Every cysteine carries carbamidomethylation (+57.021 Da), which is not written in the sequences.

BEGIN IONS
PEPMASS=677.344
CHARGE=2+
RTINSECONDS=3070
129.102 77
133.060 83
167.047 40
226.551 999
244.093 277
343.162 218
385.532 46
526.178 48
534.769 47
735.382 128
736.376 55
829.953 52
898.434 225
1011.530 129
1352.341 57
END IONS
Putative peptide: DQVIYGGSVPYR 90%
Modifications: none
Molecular formula: C61H92N16O19
Calculated mass: 1352.6725 Da
Share of listed intensity explained: 39%
Bonds covered: 4 of 11
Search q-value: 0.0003
Measured neutral mass: 1352.673 Da
Residues the ladder does not order: D1-Q2, G6-R12
Explained peaks: 735.382 (y7), 898.434 (y8), 1011.530 (y9), 244.093 (b2), 343.162 (b3)

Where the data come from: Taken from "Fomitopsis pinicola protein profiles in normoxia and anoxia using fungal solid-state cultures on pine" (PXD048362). This sample is of Fomitopsis pinicola origin. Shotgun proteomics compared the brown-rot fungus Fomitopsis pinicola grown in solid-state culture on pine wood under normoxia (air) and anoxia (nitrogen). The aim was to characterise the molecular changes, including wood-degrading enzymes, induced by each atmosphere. The digesting enzyme was trypsin. These spectra were measured on Orbitrap Exploris 480.